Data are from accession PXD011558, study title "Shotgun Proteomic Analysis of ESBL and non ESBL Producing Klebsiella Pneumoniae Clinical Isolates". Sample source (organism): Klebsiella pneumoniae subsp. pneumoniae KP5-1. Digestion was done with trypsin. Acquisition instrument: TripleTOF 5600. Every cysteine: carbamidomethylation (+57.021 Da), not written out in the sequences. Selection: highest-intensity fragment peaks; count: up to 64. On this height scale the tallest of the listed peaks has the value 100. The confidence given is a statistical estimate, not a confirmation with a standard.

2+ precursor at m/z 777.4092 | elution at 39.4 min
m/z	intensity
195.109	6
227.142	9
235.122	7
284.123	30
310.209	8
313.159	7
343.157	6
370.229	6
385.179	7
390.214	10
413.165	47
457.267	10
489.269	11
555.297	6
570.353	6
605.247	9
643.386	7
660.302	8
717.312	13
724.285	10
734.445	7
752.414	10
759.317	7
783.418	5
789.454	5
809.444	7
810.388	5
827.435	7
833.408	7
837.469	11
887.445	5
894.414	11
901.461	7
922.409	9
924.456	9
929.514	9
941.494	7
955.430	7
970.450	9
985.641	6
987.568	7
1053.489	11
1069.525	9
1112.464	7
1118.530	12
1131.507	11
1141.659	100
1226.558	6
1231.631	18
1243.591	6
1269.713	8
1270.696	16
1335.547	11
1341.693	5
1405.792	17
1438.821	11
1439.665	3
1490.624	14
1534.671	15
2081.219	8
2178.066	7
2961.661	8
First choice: DPAEPDIILTVWGK [90%]
PTMs: none
Calculated monoisotopic mass: 1552.8137 Da
Error: -6.3 ppm
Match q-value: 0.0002
Stretches of unproven order: P2-A3, P5-T10, W12-K14
Peak annotations:
1141.659 y10
413.165 b4
284.123 b3
1270.696 y11
489.269 y4
1438.821 y13
390.214 y3
833.408 b8-H2O